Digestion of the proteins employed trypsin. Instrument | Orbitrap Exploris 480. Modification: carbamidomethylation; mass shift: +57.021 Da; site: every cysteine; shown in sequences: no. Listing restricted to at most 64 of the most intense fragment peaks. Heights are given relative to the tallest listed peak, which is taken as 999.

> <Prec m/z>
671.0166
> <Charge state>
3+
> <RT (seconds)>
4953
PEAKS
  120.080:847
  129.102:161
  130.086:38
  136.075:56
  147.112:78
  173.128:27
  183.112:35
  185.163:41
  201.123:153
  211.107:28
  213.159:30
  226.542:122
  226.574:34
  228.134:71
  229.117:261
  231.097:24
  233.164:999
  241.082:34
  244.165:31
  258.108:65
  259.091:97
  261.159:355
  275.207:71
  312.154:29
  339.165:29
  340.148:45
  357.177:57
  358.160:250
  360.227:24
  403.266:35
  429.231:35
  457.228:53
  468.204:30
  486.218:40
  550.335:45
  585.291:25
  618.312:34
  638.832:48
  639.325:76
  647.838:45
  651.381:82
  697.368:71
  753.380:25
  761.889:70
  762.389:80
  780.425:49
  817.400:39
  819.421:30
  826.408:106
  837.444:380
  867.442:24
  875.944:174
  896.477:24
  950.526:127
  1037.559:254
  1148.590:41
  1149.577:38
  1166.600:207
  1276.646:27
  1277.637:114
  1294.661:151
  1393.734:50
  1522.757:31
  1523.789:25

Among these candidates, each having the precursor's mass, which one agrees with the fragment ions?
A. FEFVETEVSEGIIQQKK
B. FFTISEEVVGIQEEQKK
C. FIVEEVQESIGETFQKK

C fits best. Matches (b and y ions) = 3 for A, 3 for B and 20 for C.

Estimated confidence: 99%
Peak identities: y1 (147.112), y2 (275.207), y3 (403.266), y4 (550.335), y5 (651.381), y6 (780.425), y7 (837.444), y8 (950.526), y9 (1037.559), y10 (1166.600), y11 (1294.661), y11^2+ (647.838), y12 (1393.734), y12^2+ (697.368), y13^2+ (761.889), y14^2+ (826.408), y15^2+ (875.944), b2 (261.159), b3 (360.227), b5 (618.312), y1-H2O (129.102), y1-NH3 (130.086), y10-H2O (1148.590), y10-NH3 (1149.577), y11-H2O (1276.646), y11-NH3 (1277.637), y11-H2O^2+ (638.832), y11-NH3^2+ (639.325), y13-NH3^2+ (753.380), y14-H2O^2+ (817.400), a2 (233.164), int(SI-CO) (173.128), int(SI-H2O) (183.112), int(IV-CO) (185.163), int(SI) (201.123), int(VE-H2O) (211.107), int(IV) (213.159), int(VQ) (228.134), int(VE) (229.117), int(ET) (231.097), int(EE-H2O) (241.082), int(QE) (258.108), int(EE) (259.091), int(EVQ-H2O) (339.165), int(VEE-H2O) (340.148), int(EVQ) (357.177), int(VEE) (358.160), int(VEEV) (457.228), int(EEVQ) (486.218), F immonium (120.080), y13^2+ 13C (762.389)